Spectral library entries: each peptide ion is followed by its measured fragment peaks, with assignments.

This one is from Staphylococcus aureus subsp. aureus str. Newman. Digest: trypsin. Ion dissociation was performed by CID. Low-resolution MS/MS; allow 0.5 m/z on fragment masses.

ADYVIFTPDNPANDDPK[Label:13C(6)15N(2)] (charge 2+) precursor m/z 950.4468
productMz 1648.8 | abundance 52 | ann b15
productMz 1631.7 | abundance 39 | ann b15-NH3
productMz 1452.7 | abundance 92
productMz 1451.8 | abundance 68 | ann y13
productMz 1434.9 | abundance 61
productMz 1340.5 | abundance 40
productMz 1339.6 | abundance 191 | ann y12 13C
productMz 1338.7 | abundance 288 | ann y12
productMz 1321.7 | abundance 58
productMz 1320.8 | abundance 79 | ann y12-H2O
productMz 1192.6 | abundance 237 | ann y11 13C
productMz 1191.6 | abundance 473 | ann y11
productMz 1167.6 | abundance 41
productMz 1091.6 | abundance 553 | ann y10 13C
productMz 1090.6 | abundance 999 | ann y10
productMz 1039.3 | abundance 73
productMz 993.5 | abundance 42 | ann y9
productMz 941.9 | abundance 178
productMz 933.5 | abundance 104
productMz 932.8 | abundance 232
productMz 926.3 | abundance 65
productMz 919.0 | abundance 54
productMz 906.4 | abundance 126
productMz 878.6 | abundance 62 | ann y8
productMz 835.5 | abundance 49
productMz 813.0 | abundance 51
productMz 811.5 | abundance 101 | ann b7 13C
productMz 810.5 | abundance 280 | ann b7
productMz 793.4 | abundance 108 | ann b7-H2O 13C
productMz 792.5 | abundance 212 | ann b7-H2O
productMz 775.7 | abundance 39
productMz 764.6 | abundance 106 | ann y7
productMz 720.8 | abundance 56
productMz 710.5 | abundance 59 | ann b6 13C
productMz 709.3 | abundance 136 | ann b6
productMz 691.7 | abundance 41
productMz 596.3 | abundance 81 | ann y5
productMz 563.3 | abundance 42 | ann b5 13C
productMz 562.3 | abundance 92 | ann b5
productMz 449.2 | abundance 80 | ann b4
Est. probability: 99%

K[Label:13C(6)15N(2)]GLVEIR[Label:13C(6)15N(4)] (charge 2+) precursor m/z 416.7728
productMz 707.5 | abundance 17
productMz 697.5 | abundance 197 | ann y6 13C
productMz 696.5 | abundance 727 | ann y6
productMz 695.6 | abundance 35
productMz 649.5 | abundance 35 | ann b6 13C
productMz 648.5 | abundance 114 | ann b6
productMz 640.5 | abundance 29 | ann y5 13C
productMz 639.5 | abundance 134 | ann y5
productMz 630.5 | abundance 15 | ann b6-H2O
productMz 575.4 | abundance 23
productMz 536.4 | abundance 36 | ann b5 13C
productMz 535.4 | abundance 187 | ann b5
productMz 527.4 | abundance 27 | ann y4 13C
productMz 526.4 | abundance 149 | ann y4
productMz 519.4 | abundance 16
productMz 518.4 | abundance 16
productMz 517.4 | abundance 81 | ann b5-H2O
productMz 511.5 | abundance 20
productMz 507.4 | abundance 15
productMz 475.1 | abundance 13
productMz 427.3 | abundance 80 | ann y3
productMz 408.9 | abundance 18
productMz 407.9 | abundance 999 | ann precursor-H2O++
productMz 406.5 | abundance 31 | ann b4
productMz 400.3 | abundance 29
productMz 399.3 | abundance 52
productMz 398.7 | abundance 29
productMz 388.4 | abundance 33 | ann b4-H2O
productMz 360.3 | abundance 16
productMz 307.3 | abundance 19 | ann b3
productMz 299.3 | abundance 25
productMz 298.2 | abundance 399 | ann y2
productMz 297.5 | abundance 26
productMz 289.2 | abundance 41
productMz 288.2 | abundance 52
productMz 185.1 | abundance 54 | ann y1
productMz 176.1 | abundance 25 | ann b2-H2O
productMz 175.3 | abundance 14
productMz 157.2 | abundance 22
productMz 137.1 | abundance 88
Est. probability: 99%

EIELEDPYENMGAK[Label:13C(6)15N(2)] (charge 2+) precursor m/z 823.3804
productMz 1403.8 | abundance 64
productMz 1363.8 | abundance 45 | ann b11
productMz 1345.8 | abundance 32 | ann b11-H2O
productMz 1274.6 | abundance 187 | ann y11
productMz 1161.7 | abundance 347 | ann y10
productMz 1161.0 | abundance 88
productMz 1108.8 | abundance 75
productMz 1103.2 | abundance 40
productMz 1068.0 | abundance 45
productMz 1032.6 | abundance 999 | ann y9
productMz 1031.7 | abundance 72
productMz 1004.4 | abundance 41
productMz 917.5 | abundance 775 | ann y8
productMz 916.6 | abundance 93
productMz 814.2 | abundance 44
productMz 809.1 | abundance 42
productMz 806.4 | abundance 40
productMz 805.4 | abundance 108
productMz 796.8 | abundance 119
productMz 793.7 | abundance 38
productMz 792.3 | abundance 51
productMz 788.2 | abundance 480
productMz 745.1 | abundance 35
productMz 729.4 | abundance 131 | ann b6
productMz 727.3 | abundance 40
productMz 702.4 | abundance 91 | ann y12++
productMz 700.5 | abundance 42
productMz 692.1 | abundance 36
productMz 657.3 | abundance 48 | ann y6
productMz 638.0 | abundance 33 | ann y11++
productMz 614.3 | abundance 91 | ann b5
productMz 596.4 | abundance 73 | ann b5-H2O
productMz 528.4 | abundance 85 | ann y5
productMz 487.1 | abundance 37
productMz 485.4 | abundance 36 | ann b4
productMz 467.3 | abundance 120 | ann b4-H2O
productMz 439.2 | abundance 36
productMz 421.3 | abundance 36
productMz 372.2 | abundance 68 | ann b3
productMz 354.1 | abundance 77 | ann b3-H2O
Est. probability: 99%

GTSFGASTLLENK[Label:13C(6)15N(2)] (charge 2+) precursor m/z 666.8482
productMz 1178.7 | abundance 82 | ann b12
productMz 1087.8 | abundance 161 | ann y10
productMz 1064.6 | abundance 122 | ann b11
productMz 1046.6 | abundance 116 | ann b11-H2O
productMz 940.6 | abundance 923 | ann y9
productMz 935.5 | abundance 136 | ann b10
productMz 917.5 | abundance 169 | ann b10-H2O
productMz 904.6 | abundance 123
productMz 899.5 | abundance 95
productMz 883.6 | abundance 295 | ann y8
productMz 849.7 | abundance 72
productMz 822.5 | abundance 124 | ann b9
productMz 812.6 | abundance 657 | ann y7
productMz 811.9 | abundance 112
productMz 804.4 | abundance 219 | ann b9-H2O
productMz 791.6 | abundance 235
productMz 786.5 | abundance 101
productMz 725.5 | abundance 323 | ann y6
productMz 657.8 | abundance 464 | ann precursor-H2O++
productMz 655.1 | abundance 93
productMz 654.4 | abundance 114
productMz 648.9 | abundance 999
productMz 644.1 | abundance 85
productMz 640.0 | abundance 156
productMz 638.6 | abundance 74 | ann y12++
productMz 635.8 | abundance 348
productMz 624.4 | abundance 210 | ann y5
productMz 590.4 | abundance 95 | ann b7-H2O
productMz 587.8 | abundance 369 | ann y11++
productMz 578.9 | abundance 369 | ann y11-H2O++
productMz 569.7 | abundance 87
productMz 544.3 | abundance 164 | ann y10++
productMz 521.3 | abundance 73 | ann b6
productMz 511.3 | abundance 402 | ann y4
productMz 503.3 | abundance 239 | ann b6-H2O
productMz 485.3 | abundance 104
productMz 398.3 | abundance 190 | ann y3
productMz 380.2 | abundance 166 | ann y3-H2O
productMz 375.2 | abundance 91 | ann b4-H2O
productMz 269.2 | abundance 87 | ann y2
Est. probability: 99%